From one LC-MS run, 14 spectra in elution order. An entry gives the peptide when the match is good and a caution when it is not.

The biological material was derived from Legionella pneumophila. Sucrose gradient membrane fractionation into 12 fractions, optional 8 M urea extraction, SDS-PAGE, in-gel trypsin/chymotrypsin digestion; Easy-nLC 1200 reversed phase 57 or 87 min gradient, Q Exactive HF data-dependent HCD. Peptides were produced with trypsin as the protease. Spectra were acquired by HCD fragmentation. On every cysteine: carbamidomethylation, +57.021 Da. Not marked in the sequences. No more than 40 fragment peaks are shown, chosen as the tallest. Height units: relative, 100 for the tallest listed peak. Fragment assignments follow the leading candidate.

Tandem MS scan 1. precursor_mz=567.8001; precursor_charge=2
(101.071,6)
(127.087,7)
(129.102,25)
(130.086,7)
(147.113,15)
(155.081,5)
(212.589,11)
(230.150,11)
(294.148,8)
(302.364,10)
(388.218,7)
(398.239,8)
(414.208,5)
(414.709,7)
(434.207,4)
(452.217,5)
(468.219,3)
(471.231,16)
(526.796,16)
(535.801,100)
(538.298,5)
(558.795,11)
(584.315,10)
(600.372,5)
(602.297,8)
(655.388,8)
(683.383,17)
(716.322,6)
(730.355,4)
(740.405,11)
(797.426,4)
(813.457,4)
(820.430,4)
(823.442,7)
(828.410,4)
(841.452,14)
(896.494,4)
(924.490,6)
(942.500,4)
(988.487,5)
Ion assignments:
y1 147.113
y2 294.148
y4 452.217
b4 471.231
b5 584.315
b6 683.383
b7 740.405
b8 841.452
b9 988.487
y1-H2O 129.102
y1-NH3 130.086
y2-CH4SO 230.150
y4-CH4SO 388.218
y4-H2O 434.207
y6-CH4SO 600.372
b8-H2O 823.442
b9-CH4SO 924.490
a6 655.388
a8 813.457
precursor-CH4SO++ 535.801
precursor-H2O++ 558.795
imm Q 101.071
Putative IDs:
* RAQDLVGTM[Oxidation]K, 99%

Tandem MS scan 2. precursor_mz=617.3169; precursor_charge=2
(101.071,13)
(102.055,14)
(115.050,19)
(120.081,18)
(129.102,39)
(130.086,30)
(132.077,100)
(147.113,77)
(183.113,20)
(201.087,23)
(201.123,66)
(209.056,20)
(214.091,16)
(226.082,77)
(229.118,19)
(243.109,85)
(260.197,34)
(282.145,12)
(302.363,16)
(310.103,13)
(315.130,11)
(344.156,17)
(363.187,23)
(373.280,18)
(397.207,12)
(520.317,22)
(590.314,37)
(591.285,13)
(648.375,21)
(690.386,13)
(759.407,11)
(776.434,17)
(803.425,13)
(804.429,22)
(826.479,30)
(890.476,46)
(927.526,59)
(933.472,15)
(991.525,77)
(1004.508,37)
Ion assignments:
y1 147.113
y2 260.197
y3 373.280
y4 520.317
y5 648.375
y6 776.434
y7 890.476
y8 991.525
b2 243.109
b3 344.156
y1-H2O 129.102
y1-NH3 130.086
y6-NH3 759.407
y7-CH4SO 826.479
y8-CH4SO 927.526
b2-NH3 226.082
imm Q 101.071
Putative IDs:
* NQTNQQM[Oxidation]LLK, 99%

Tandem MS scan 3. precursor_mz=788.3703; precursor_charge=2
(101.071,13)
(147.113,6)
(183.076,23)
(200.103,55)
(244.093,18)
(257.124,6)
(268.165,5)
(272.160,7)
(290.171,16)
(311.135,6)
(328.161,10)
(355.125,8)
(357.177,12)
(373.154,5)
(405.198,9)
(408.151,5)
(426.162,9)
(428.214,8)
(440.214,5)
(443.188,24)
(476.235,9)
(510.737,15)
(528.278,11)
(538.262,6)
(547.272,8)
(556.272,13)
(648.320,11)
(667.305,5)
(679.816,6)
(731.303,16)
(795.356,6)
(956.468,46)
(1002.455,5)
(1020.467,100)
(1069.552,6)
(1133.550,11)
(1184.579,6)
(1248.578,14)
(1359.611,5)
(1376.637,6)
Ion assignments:
y1 147.113
y2 290.171
y3 405.198
y4 476.235
y5 547.272
y6 648.320
y7 795.356
y9 1020.467
y9++ 510.737
y10 1133.550
y11 1248.578
y12 1376.637
b2 200.103
b3 328.161
b4 443.188
b5 556.272
y2-H2O 272.160
y9-CH4SO 956.468
y9-H2O 1002.455
y10-CH4SO 1069.552
y11-CH4SO 1184.579
y12-NH3 1359.611
y12-H2O++ 679.816
b2-NH3 183.076
b3-NH3 311.135
b4-NH3 426.162
b5-H2O 538.262
a5 528.278
internal QD 244.093
internal QQ 257.124
internal QDL 357.177
internal PQM[Oxidation] 373.154
imm Q 101.071
Putative IDs:
* AQQDLPQM[Oxidation]TAADE[Methyl]K, 90%

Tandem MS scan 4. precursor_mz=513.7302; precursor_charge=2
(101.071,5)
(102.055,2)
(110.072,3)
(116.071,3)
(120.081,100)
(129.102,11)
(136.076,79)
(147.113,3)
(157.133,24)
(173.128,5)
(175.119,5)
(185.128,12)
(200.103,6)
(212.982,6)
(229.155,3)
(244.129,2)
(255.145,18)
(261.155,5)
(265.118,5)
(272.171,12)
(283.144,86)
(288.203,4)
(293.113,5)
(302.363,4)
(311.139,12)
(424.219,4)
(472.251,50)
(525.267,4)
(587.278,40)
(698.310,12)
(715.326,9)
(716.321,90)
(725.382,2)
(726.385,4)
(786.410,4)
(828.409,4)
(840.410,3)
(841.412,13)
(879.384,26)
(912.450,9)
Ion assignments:
y1 175.119
y2 272.171
y4 472.251
y5 587.278
y6 716.321
y7 879.384
b2 311.139
y2-NH3 255.145
y6-H2O 698.310
a2 283.144
internal YE-CO 265.118
internal YE 293.113
imm E 102.055
imm F 120.081
imm Y 136.076
Putative IDs:
* FYEDGE[Methyl]PR, 90%

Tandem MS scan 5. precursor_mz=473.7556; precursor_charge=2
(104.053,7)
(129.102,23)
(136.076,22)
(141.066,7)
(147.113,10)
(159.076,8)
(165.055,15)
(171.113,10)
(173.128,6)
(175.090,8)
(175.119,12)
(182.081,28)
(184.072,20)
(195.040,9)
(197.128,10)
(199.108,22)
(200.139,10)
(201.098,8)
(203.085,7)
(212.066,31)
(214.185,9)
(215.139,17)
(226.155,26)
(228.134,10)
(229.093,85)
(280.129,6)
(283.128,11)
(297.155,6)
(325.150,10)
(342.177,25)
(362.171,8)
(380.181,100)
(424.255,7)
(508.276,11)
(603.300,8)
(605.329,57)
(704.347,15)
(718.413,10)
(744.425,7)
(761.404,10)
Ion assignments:
y1 147.113
y7 744.425
b2 203.085
y1-H2O 129.102
y2-H2O 200.139
a2 175.090
imm M 104.053
Putative IDs:
* MAVQELGAK, 30%
* LNNPDFVK, 30%
More than one peptide fits the precursor and some of the fragments.

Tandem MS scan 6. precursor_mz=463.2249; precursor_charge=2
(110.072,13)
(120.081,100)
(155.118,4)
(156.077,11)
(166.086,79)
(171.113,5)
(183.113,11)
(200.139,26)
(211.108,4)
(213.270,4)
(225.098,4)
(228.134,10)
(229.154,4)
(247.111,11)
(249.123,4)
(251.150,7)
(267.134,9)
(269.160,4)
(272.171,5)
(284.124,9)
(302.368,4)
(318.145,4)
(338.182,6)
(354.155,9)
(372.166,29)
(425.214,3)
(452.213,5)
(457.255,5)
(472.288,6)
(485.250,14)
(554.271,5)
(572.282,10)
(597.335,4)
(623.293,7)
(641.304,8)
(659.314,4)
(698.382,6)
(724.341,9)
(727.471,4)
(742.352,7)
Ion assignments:
y1 166.086
y2 267.134
b3 372.166
b4 485.250
b5 572.282
b6 659.314
y2-H2O 249.123
b3-H2O 354.155
b6-H2O 641.304
b7-H2O 742.352
a4 457.255
internal SH 225.098
internal HI 251.150
internal SHI 338.182
internal SHIS 425.214
imm H 110.072
imm F 120.081
Putative IDs:
* FSHISSTF, 99%

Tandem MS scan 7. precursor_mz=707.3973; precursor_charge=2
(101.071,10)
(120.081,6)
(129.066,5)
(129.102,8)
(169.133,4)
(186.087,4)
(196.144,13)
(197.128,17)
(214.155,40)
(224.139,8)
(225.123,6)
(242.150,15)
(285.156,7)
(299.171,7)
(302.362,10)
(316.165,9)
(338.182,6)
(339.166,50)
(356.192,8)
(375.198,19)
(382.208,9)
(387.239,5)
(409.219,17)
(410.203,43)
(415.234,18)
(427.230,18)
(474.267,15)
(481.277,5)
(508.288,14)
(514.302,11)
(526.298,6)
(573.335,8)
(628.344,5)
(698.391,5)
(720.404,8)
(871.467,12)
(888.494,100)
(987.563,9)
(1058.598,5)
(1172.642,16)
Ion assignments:
y3 375.198
y4 474.267
y5 573.335
y6 720.404
y8 888.494
y9 987.563
y10 1058.598
y11 1172.642
b2 242.150
b3 356.192
b4 427.230
b5 526.298
y1-H2O 129.102
y8-NH3 871.467
b2-H2O 224.139
b2-NH3 225.123
b3-H2O 338.182
b3-NH3 339.166
b4-H2O 409.219
b4-NH3 410.203
b5-H2O 508.288
a1 101.071
a2 214.155
precursor-H2O++ 698.391
internal VP-CO 169.133
internal NA 186.087
internal VP 197.128
internal NAV 285.156
internal INA 299.171
internal PAF 316.165
internal NAVP 382.208
internal VPAF 415.234
internal PAFVV 514.302
internal PAFVVN 628.344
imm F 120.081
Putative IDs:
* QINAVPAFVVNNK, 99%

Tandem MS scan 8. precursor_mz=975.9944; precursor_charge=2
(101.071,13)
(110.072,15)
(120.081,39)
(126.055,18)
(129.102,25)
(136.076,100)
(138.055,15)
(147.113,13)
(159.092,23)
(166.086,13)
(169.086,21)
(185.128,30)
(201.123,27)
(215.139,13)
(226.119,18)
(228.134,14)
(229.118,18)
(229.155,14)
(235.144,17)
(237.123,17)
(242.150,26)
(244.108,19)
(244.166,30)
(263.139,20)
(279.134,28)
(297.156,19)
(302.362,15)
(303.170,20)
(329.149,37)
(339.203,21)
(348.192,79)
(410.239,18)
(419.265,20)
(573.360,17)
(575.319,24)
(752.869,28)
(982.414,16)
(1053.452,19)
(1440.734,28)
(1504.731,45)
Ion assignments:
y1 147.113
y10 982.414
y11 1053.452
y16 1504.731
y16++ 752.869
b2 185.128
b3 348.192
y1-H2O 129.102
y16-CH4SO 1440.734
internal PGA 226.119
internal GAL 242.150
internal PGAL 339.203
imm Y 136.076
Putative IDs:
* LAYVPGALLASGSGPTSDM[Oxidation]K, 85%

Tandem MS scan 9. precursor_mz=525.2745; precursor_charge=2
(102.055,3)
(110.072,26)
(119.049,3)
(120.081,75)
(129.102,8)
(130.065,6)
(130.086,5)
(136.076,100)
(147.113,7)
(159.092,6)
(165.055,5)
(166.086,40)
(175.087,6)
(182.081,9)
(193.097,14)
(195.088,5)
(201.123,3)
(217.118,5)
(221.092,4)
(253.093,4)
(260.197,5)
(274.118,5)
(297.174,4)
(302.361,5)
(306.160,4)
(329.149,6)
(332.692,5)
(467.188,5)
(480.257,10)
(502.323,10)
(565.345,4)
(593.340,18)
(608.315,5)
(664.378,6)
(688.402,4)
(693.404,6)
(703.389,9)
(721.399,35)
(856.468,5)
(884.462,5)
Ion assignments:
y1 166.086
y2 329.149
b2 195.088
b5 480.257
b6 593.340
b6++ 297.174
b7 664.378
b7++ 332.692
b8 721.399
b9 884.462
b8-H2O 703.389
a6 565.345
a8 693.404
a9 856.468
internal GY-CO 193.097
internal GY 221.092
imm H 110.072
imm F 120.081
imm Y 136.076
Putative IDs:
* HGITALAGYF, 99%

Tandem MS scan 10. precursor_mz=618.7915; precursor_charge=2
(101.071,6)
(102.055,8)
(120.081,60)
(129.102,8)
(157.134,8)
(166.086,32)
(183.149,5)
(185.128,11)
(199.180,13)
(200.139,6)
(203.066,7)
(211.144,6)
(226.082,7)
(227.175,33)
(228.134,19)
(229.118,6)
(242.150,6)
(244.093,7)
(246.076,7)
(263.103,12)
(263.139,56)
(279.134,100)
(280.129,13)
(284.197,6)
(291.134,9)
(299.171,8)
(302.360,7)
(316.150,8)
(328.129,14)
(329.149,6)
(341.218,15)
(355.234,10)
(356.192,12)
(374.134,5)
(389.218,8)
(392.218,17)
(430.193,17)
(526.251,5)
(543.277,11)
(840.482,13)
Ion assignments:
y1 166.086
y2 280.129
b2 203.066
b3 316.150
b4 430.193
b5 543.277
y2-NH3 263.103
b5-NH3 526.251
internal LNI 341.218
imm E 102.055
imm F 120.081
Putative IDs:
* SDLNIEGVENF, 99%

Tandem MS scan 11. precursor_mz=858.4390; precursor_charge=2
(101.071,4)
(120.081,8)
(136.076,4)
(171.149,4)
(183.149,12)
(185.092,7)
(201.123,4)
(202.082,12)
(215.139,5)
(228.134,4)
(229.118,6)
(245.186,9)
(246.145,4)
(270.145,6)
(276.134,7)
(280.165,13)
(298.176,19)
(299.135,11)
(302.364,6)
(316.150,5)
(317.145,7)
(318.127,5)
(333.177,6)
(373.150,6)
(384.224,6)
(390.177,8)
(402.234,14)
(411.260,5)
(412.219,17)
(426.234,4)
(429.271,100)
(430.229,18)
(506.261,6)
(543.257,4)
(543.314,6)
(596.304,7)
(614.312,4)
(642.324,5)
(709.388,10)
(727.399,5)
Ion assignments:
y2 246.145
y3 333.177
y5 543.314
b2 276.134
b3 390.177
y2-H2O 228.134
y2-NH3 229.118
y3-NH3 316.150
b3-NH3 373.150
b5-NH3 543.257
b6-NH3 642.324
a1 101.071
imm F 120.081
Putative IDs:
* QFNIGVQNTGGGPISNL, 90%

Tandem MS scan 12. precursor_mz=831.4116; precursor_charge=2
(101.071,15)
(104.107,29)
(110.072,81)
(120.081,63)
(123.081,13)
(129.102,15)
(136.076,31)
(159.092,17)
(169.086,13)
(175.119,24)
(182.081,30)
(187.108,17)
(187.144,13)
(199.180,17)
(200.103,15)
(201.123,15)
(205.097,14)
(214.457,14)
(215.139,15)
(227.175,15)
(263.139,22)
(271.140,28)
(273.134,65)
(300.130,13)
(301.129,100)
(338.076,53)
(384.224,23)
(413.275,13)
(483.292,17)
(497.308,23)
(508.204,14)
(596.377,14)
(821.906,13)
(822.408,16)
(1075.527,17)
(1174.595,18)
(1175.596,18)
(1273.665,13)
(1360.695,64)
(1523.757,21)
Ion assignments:
y1 175.119
y9 1075.527
y10 1174.595
y11 1273.665
y12 1360.695
y13 1523.757
b2 301.129
a2 273.134
precursor-H2O++ 821.906
internal SV 187.108
internal IL-CO 199.180
internal LS 201.123
internal IL 227.175
imm H 110.072
imm Y 136.076
precursor-H2O++ iso1 822.408
y10 iso1 1175.596
Putative IDs:
* HYSVVDDILELSDR selected as M+1, 85%

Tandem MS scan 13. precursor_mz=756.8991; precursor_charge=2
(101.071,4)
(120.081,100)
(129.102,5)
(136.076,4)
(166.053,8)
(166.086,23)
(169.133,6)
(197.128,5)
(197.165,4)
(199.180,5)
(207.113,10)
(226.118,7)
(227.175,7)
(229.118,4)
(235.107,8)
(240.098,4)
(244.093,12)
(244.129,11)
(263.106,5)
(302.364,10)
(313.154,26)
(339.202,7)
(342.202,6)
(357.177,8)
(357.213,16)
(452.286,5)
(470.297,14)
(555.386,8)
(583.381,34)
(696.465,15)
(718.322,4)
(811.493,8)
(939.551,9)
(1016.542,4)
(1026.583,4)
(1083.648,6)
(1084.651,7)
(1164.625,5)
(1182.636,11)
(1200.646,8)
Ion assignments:
y1 166.086
y2 313.154
b2 244.129
b3 357.213
b4 470.297
b5 583.381
b6 696.465
b7 811.493
b8 939.551
b9 1026.583
b11 1200.646
b2-H2O 226.118
b3-H2O 339.202
b4-H2O 452.286
b11-H2O 1182.636
a5 555.386
internal IL-CO 199.180
internal SF-CO 207.113
internal IL 227.175
internal DI 229.118
internal SF 235.107
internal DQ 244.093
internal DIL 342.202
internal LDQ 357.177
imm Q 101.071
imm F 120.081
Putative IDs:
* KDILILDQSSSFF, 99%

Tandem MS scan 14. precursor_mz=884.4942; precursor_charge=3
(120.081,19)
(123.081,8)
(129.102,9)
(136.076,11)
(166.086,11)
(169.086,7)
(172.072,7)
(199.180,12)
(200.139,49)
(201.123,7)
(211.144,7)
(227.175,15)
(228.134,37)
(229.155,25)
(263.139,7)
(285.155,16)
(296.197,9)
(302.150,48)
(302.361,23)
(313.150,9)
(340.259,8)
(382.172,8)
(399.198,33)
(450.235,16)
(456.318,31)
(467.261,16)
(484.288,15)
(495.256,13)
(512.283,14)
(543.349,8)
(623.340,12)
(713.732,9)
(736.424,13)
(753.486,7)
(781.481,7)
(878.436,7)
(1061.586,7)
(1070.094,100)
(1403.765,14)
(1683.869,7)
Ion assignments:
y4 456.318
y5 543.349
y7 753.486
y13 1403.765
y20++ 1070.094
b2 228.134
b4 399.198
b5 512.283
y1-H2O 129.102
y2-NH3 229.155
y20-NH3++ 1061.586
b4-NH3 382.172
b5-NH3 495.256
a2 200.139
a5 484.288
internal NG 172.072
internal LI-CO 199.180
internal SL 201.123
internal LP 211.144
internal LI 227.175
internal LNG 285.155
internal LII 340.259
internal PPDSLI 623.340
Putative IDs:
* NLNGLPPDSLIIGHIDNNPLSPLVK selected as M+1, 90%